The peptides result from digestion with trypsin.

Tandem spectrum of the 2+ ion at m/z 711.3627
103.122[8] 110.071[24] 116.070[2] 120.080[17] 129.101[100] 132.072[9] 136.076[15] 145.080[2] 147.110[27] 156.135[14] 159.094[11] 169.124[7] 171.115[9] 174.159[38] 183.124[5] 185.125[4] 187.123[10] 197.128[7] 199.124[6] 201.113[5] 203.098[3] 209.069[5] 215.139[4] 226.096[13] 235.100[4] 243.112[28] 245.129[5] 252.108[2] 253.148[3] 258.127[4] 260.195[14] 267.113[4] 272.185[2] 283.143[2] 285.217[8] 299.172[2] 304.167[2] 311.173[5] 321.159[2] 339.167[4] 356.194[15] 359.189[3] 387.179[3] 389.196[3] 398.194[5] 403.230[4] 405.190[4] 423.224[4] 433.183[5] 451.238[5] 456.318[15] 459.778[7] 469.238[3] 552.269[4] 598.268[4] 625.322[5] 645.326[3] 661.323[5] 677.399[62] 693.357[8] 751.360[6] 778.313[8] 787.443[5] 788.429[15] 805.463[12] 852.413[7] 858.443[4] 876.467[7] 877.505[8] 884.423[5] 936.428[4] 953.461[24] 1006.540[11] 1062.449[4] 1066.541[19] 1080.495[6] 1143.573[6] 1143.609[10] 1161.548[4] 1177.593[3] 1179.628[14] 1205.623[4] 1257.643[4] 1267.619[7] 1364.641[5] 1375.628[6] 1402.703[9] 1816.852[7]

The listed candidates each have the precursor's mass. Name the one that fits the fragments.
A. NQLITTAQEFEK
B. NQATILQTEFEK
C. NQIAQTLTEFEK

A fits best. b and y ions matched: 9 for A, 4 for B and 6 for C.

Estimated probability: 90%
Peak assignments: 129.101 y1-H2O, 243.112 b2, 953.461 y8, 1066.541 y9, 120.080 imm. F, 356.194 b3, 1179.628 y10, 852.413 y7, 751.360 y6, 552.269 y4, 339.167 b3-NH3, 936.428 y8-NH3, 423.224 y3